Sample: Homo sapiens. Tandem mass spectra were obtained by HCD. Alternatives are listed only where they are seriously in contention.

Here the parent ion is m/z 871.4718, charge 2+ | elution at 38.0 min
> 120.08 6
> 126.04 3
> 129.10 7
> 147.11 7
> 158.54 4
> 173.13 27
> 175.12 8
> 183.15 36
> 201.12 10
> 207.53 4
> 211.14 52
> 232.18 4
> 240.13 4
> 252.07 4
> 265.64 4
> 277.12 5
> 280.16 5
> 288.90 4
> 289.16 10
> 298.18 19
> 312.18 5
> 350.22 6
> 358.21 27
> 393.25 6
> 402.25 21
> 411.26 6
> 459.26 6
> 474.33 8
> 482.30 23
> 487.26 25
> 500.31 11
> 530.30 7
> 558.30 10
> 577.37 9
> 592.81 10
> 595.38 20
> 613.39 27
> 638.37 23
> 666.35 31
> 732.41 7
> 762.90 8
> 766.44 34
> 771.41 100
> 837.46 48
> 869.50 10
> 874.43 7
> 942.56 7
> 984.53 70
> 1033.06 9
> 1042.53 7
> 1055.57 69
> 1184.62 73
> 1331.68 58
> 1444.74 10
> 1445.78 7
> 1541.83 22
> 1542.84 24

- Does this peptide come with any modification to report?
  No, nothing to report.

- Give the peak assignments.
  y1 (175.12), y2 (289.16), y3 (402.25), y5 (638.37), y6 (766.44), y7 (837.46), y8 (984.53), y9 (1055.57), y10 (1184.62), y10^2 (592.81), y11 (1331.68), y11^2 (666.35), y13 (1541.83), y13^2 (771.41), b2 (201.12), b3 (298.18), b4 (411.26), y13-NH3^2 (762.90), b3-H2O (280.16), b4-H2O (393.25), a2 (173.13), LP-CO internal (183.15), LP internal (211.14), FE internal (277.12), HVL internal (350.22), PLF internal (358.21), PLFE internal (487.26), immonium F (120.08), y13 isotope (1542.84)

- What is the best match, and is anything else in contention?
  SLPLFEAFAQHVLNR, confident

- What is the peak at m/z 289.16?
  The signal at m/z 289.16 is annotated y2: the last 2 residues (NR), charge 1+.

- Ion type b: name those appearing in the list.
  b2, b3 and b4.

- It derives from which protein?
  FAST kinase domain-containing protein 4 (TBRG4, Q969Z0), residues 346 to 360.

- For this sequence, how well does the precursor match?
  The theoretical m/z is 871.4728, which gives an error of -1.2 ppm.